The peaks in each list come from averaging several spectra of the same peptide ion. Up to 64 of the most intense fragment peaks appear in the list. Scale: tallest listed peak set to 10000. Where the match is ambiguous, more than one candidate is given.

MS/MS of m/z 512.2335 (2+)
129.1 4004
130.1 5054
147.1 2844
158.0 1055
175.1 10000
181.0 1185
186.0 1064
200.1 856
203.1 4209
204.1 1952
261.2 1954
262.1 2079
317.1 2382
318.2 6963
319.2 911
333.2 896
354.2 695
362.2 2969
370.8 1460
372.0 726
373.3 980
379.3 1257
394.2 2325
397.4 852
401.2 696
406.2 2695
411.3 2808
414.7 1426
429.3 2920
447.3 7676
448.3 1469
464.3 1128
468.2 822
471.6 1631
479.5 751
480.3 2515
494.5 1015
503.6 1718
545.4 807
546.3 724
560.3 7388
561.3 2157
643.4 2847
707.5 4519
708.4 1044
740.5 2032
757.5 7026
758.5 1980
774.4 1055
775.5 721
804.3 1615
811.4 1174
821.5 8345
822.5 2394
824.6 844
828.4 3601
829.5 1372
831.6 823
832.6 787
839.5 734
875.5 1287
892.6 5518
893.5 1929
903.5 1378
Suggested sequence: MANM[Oxidation]LEGGGK - 99%
Calculated monoisotopic mass: 1022.4525 Da
Explained intensity: 57%
Cleavages seen: 8 of 9
Order not fixed by the main ion series: none
Fragment ions:
175.1,a2
821.5,y8
447.3,y5
560.3,y6
318.2,y4
892.6,y9
130.1,y1-NH3
707.5,y7
203.1,b2
129.1,y1-H2O
147.1,y1
411.3,y8 2+
822.5,y8 isotope
317.1,b3
561.3,y6 isotope
261.2,y3
893.5,y9 isotope
804.3,y8-NH3
448.3,y5 isotope
875.5,y9-NH3
464.3,b4
708.4,y7 isotope
354.2,y7 2+

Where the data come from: The biological material was derived from Zea mays. The peptide ions were fragmented by HCD. The fragment scans are low resolution (about ±0.5 m/z).